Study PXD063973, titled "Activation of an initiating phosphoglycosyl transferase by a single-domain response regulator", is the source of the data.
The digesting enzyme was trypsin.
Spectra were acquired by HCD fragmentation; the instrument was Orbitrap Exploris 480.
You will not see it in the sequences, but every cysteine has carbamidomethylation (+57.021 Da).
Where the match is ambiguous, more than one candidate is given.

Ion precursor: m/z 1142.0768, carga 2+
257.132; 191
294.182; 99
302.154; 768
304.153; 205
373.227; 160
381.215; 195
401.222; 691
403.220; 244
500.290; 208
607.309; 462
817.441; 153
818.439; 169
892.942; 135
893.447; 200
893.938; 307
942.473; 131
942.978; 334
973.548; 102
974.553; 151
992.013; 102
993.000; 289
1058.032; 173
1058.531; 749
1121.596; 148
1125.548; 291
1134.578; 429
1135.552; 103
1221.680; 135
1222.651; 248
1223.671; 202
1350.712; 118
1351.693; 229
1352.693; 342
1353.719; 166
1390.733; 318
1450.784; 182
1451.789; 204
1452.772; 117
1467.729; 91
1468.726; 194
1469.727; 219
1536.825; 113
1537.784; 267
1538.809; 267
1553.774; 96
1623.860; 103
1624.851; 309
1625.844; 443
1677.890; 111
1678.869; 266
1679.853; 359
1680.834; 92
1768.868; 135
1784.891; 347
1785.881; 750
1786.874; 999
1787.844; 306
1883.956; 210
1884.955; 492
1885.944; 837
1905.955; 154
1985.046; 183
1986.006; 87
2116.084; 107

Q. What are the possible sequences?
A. AVMVVCSSVETFRPLPESFK
Reliability: confident
Competing matches: nothing close

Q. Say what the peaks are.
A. 294.182 = y2, 381.215 = y3, 607.309 = y5, 817.441 = y7, 973.548 = y8, 1221.680 = y10, 1350.712 = y11, 1536.825 = y13, 1623.860 = y14, 302.154 = b3, 401.222 = b4, 500.290 = b5, 1884.955 = b17-H2O, 1885.944 = b17-NH3, 942.978 = b17-H2O²⁺, 373.227 = a4

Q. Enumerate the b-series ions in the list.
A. b3, b4 and b5.

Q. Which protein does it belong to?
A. Myo-inositol-1-phosphate synthase (MXAN_0452, Q1DF51), residues 163 to 182.